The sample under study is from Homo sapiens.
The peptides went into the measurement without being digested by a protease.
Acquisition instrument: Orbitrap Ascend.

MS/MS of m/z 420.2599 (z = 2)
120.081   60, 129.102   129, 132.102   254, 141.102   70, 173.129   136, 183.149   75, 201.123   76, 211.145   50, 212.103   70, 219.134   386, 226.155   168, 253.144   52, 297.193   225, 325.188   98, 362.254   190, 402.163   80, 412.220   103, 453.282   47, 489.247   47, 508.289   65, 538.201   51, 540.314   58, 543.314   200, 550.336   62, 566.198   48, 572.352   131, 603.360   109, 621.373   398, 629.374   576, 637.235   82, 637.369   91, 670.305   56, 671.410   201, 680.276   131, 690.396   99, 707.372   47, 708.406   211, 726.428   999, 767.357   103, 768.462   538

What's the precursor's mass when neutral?
838.505 Da, where the mass equals 2 times (m/z − 1.00728).

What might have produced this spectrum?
{"LPGGVGRAL": 0.99}

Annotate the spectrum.
132.102 = y1, 183.149 = a2, 211.145 = b2, 212.103 = internal-PGG, 297.193 = a4, 325.188 = b4, 572.352 = y6, 629.374 = y7, 726.428 = y8